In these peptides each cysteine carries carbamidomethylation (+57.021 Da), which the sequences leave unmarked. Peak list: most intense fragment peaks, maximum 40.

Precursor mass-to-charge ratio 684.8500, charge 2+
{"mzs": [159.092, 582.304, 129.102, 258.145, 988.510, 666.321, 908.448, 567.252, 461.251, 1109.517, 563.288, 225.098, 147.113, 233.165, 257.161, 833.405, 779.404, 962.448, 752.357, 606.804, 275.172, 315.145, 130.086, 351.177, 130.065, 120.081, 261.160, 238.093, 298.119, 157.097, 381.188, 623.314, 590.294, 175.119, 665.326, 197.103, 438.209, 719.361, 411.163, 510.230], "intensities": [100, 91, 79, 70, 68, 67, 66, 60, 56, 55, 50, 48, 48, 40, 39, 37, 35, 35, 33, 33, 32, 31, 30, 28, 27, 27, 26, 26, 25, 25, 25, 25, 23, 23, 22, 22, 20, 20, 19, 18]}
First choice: [+43.0058]-ISHGEVLEWQK
How sure: secure
Elemental formula: C61H93N17O19
Theoretical neutral mass: 1367.6834 Da
Matched intensity: 65%
Cleavages seen: 10 of 10
Neutral mass: 1367.685 Da
Order taken from the database: none
Identified fragments: 147.113 y1, 275.172 y2, 461.251 y3, 590.294 y4, 988.510 y8, 563.288 y9++, 606.804 y10++, 157.097 b1, 381.188 b3, 438.209 b4, 567.252 b5, 666.321 b6, 779.404 b7, 908.448 b8, 130.086 y1-NH3, 257.161 y2-H2O, 258.145 y2-NH3, 129.102 a1, 197.103 int(SH-CO), 225.098 int(SH), 315.145 int(WQ), 411.163 int(SHGE), 159.092 imm W

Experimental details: Sample species: Homo sapiens. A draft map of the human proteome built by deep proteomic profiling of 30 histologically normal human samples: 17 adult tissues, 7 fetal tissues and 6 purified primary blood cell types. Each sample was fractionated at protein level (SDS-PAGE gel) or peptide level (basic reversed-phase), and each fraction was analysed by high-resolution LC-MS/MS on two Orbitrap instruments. Sample conditions: clinical group: histologically normal; time: adult; material: monocytes; extract: basic reversed-phase peptide fractionation; method: basic reversed-phase fractionation, LTQ Orbitrap Elite; fraction: 06. The digestion used trypsin. The spectra were recorded with HCD fragmentation.